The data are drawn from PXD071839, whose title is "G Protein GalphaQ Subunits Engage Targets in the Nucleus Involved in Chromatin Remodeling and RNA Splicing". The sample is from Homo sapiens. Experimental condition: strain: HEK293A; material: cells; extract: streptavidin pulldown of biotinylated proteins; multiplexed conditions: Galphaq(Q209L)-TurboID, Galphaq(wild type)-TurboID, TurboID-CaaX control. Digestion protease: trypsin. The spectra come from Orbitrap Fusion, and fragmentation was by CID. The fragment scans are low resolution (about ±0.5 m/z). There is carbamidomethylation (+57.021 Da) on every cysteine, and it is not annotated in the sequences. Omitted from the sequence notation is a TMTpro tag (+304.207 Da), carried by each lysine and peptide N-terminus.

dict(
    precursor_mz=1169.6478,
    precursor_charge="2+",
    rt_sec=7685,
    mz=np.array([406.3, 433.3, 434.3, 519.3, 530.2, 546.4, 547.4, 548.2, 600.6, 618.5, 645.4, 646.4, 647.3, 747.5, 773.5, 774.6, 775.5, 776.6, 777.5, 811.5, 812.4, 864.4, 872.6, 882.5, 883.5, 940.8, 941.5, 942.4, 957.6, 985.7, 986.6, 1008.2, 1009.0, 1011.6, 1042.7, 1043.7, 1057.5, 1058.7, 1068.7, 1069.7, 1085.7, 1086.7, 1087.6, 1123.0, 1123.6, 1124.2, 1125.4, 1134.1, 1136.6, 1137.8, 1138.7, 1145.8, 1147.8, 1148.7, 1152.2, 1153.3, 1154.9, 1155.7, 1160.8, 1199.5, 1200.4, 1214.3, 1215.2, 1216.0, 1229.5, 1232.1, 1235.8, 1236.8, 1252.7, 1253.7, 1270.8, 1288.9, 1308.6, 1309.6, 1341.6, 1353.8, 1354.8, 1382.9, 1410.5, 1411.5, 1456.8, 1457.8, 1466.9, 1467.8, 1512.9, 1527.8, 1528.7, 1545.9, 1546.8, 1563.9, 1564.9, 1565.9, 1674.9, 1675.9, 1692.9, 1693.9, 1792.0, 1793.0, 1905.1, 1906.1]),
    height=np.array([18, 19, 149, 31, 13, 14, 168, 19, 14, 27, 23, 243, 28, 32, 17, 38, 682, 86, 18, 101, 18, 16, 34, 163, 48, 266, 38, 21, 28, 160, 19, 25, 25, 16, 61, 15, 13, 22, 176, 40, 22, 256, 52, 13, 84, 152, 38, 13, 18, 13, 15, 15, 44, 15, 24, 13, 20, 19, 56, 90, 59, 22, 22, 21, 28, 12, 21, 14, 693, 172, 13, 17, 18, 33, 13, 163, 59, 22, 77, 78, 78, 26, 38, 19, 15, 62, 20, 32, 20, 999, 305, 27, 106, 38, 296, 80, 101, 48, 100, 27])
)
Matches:
  ELVEPLTPSGEAPNQALLR (prob. 0.99)
Mods: only the fixed ones | Error: -2.3 ppm | Bond coverage: 10 of 18 | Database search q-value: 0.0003 | Species: Homo sapiens | Measured neutral mass: 2337.281 Da | Order not fixed by the main ion series: P8-S9, G10-E11, P13-R19
Peak labels: 434.3 [b(1)] | 519.3 [a(2)] | 547.4 [b(2)] | 548.2 [b(2) 13C] | 618.5 [a(3)] | 646.4 [b(3)] | 647.3 [b(3) 13C] | 747.5 [a(4)] | 775.5 [b(4)] | 776.6 [b(4) 13C] | 811.5 [y(7)] | 812.4 [y(7) 13C] | 872.6 [b(5)] | 882.5 [y(8)] | 883.5 [y(8) 13C] | 957.6 [a(6)] | 985.7 [b(6)] | 986.6 [b(6) 13C] | 1058.7 [a(7)] | 1068.7 [y(10) or b(7)-18] | 1086.7 [b(7)] | 1087.6 [b(7) 13C] | 1160.8 [prec-18(2+)] | 1252.7 [y(12)] | 1253.7 [y(12) 13C] | 1270.8 [b(9)] | 1353.8 [y(13)] | 1354.8 [y(13) 13C] | 1456.8 [b(11)] | 1457.8 [b(11) 13C] | 1466.9 [y(14)] | 1467.8 [y(14) 13C] | 1527.8 [b(12)] | 1528.7 [b(12) 13C] | 1545.9 [y(15)-18] | 1563.9 [y(15)] | 1564.9 [y(15) 13C] | 1674.9 [y(16)-18] | 1692.9 [y(16)] | 1693.9 [y(16) 13C] | 1792.0 [y(17)] | 1793.0 [y(17) 13C] | 1905.1 [y(18)] | 1906.1 [y(18) 13C]